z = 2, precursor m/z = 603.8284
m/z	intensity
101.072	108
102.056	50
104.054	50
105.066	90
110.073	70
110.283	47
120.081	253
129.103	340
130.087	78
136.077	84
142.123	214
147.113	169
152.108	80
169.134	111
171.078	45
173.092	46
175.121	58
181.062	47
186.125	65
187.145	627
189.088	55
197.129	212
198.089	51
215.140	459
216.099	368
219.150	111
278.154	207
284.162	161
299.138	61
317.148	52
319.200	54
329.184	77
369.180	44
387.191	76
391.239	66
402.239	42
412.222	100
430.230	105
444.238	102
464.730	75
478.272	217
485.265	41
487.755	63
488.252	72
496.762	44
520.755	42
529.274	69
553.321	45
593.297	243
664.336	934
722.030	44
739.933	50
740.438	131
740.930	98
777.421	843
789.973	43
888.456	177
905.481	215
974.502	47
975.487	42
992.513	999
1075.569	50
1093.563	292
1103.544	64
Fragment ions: y1 +K = 147.11, y2 +M = 278.15, y3 +I = 391.24, y4 +S = 478.27, y5 +D = 593.30, y6 +A = 664.34, y7 +I = 777.42, y8 +Q = 905.48, y9 +S = 992.51, y9++ = 496.76, y10 +T = 1093.56, b2 +LT = 215.14, b4 +SQ = 430.23, y1-H2O = 129.10, y1-NH3 = 130.09, y8-NH3 = 888.46, y8-H2O++ = 444.24, y9-H2O = 974.50, y9-NH3 = 975.49, y9-H2O++ = 487.76, y9-NH3++ = 488.25, b2-H2O = 197.13, b3-H2O = 284.16, b4-H2O = 412.22, a2 = 187.15, a4 = 402.24, internal TS-H2O = 171.08, internal TS = 189.09, internal SQ-H2O = 198.09, internal SQ = 216.10, internal TSQ-H2O = 299.14, internal TSQ = 317.15, internal SQI = 329.18, internal IADS = 387.19, imm(Q) = 101.07, imm(M) = 104.05
Best hit: LTSQIADSIMK (0.99)
Modifications: none | Theoretical neutral mass: 1205.6326 Da | Taxon: Acididesulfobacillus acetoxydans

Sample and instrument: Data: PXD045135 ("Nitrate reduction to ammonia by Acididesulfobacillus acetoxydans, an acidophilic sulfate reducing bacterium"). The material is from Acididesulfobacillus acetoxydans. Proteins were proteolysed with trypsin. Fragment spectra were generated by HCD and measured on Orbitrap Exploris 480.